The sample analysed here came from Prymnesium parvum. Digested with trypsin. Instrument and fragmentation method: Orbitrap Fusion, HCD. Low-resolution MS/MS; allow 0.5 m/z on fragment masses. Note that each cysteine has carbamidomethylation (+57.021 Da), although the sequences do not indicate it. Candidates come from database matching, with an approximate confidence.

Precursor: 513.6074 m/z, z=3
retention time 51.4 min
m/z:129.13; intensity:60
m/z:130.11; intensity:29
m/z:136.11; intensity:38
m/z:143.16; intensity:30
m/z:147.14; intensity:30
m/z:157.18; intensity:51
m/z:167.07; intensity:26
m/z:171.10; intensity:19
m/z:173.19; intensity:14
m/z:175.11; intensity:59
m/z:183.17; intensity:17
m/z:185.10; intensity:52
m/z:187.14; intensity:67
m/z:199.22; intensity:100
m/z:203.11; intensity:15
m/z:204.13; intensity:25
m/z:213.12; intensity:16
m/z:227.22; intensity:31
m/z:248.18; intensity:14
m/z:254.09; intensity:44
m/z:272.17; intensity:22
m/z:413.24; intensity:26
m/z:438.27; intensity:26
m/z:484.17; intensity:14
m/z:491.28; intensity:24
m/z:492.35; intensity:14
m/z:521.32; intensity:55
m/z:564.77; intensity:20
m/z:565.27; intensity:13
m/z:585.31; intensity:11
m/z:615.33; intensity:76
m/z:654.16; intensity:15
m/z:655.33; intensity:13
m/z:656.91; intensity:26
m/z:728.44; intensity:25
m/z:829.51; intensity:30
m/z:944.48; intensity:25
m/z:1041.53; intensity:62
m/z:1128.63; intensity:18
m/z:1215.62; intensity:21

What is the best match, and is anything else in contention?
ILPSSPDTLTTHTR
Probability correct: 0.99

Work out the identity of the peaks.
m/z 157.18: y1-H2O
m/z 175.11: y1
m/z 199.22: a2
m/z 227.22: b2
m/z 413.24: y3
m/z 438.27: y12³⁺
m/z 521.32: y9²⁺
m/z 564.77: y10²⁺
m/z 615.33: y5
m/z 656.91: y12²⁺
m/z 728.44: y6
m/z 829.51: y7
m/z 944.48: y8
m/z 1041.53: y9
m/z 1128.63: y10
m/z 1215.62: y11

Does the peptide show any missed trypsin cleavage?
No, none.

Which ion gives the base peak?
The signal at m/z 199.22 is annotated a2: the first 2 residues (IL), charge 1+, minus CO.

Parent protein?
MIR domain-containing protein (AB1Y20_000761, A0AB34K5R9), residues 1698 to 1711.